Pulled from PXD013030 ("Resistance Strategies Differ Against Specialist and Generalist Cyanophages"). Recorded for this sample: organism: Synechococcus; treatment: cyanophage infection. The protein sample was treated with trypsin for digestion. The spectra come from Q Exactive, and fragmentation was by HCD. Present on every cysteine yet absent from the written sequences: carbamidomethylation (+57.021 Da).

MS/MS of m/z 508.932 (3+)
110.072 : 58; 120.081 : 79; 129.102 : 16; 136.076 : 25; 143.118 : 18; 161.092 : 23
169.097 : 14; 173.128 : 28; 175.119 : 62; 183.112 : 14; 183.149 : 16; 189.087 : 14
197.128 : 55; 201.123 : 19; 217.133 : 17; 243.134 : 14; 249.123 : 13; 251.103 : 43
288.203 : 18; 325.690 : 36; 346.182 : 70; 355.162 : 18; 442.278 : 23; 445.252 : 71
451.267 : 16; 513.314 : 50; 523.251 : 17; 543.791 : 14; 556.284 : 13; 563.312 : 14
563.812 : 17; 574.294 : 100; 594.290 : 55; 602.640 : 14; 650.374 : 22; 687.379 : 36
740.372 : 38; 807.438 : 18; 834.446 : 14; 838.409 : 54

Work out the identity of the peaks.
mz,ion
175.119,y1 +R
346.182,y3 +GN
445.252,y4 +V
574.294,y5 +E
687.379,y6 +I
834.446,y7 +F
169.097,b2 +AP
523.251,b6
594.290,b7 +A
838.409,b9 +PF
556.284,y5-H2O
243.134,int(IE)
355.162,int(APGE)
120.081,imm F

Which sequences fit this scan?
APAPGEAPFIEVGNR (very high, 99%)

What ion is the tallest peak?
For m/z 574.294, the assignment is y5: the last 5 residues (EVGNR), charge 1+.

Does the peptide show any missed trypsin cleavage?
There are none.

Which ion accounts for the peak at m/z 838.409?
The peak at m/z 838.409 is the ion b9, which here means the first 9 residues (APAPGEAPF), charge 1+.